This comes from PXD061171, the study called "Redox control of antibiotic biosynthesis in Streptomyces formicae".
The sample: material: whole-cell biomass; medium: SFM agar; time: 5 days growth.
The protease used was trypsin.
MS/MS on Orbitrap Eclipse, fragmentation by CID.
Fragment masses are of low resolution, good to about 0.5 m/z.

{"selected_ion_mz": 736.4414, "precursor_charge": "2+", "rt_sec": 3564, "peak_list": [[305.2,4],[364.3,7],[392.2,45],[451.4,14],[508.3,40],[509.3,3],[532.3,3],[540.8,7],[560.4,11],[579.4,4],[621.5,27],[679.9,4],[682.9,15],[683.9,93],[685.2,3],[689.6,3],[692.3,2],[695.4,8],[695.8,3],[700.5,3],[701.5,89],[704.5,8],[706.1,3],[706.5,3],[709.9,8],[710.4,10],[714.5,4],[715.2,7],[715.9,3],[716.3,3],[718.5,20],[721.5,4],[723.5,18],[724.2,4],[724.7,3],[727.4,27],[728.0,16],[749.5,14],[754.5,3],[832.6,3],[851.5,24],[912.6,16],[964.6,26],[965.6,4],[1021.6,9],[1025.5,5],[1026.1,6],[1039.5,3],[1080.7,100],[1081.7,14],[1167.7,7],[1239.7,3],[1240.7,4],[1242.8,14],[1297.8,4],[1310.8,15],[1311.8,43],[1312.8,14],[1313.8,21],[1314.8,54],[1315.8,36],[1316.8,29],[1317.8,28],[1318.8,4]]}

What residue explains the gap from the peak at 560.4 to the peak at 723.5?
Between the peaks lies a gap of 163.1, matching tyrosine (Y), for which the residue mass is 163.1.

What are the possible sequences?
[+304.2071]-SPAYQLGK[+304.2071]
Confidence in the match: 99%

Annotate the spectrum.
364.3: a(1), 392.2: b(1), 451.4: y(1), 508.3: y(2), 509.3: y(2) isotope, 532.3: a(3), 540.8: y(7)(2+), 560.4: b(3), 621.5: y(3), 695.4: a(4), 723.5: b(4), 727.4: precursor-H2O(2+), 749.5: y(4), 851.5: b(5), 912.6: y(5), 964.6: b(6), 1021.6: b(7), 1080.7: y(7), 1081.7: y(7) isotope

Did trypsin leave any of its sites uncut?
No missed cleavages.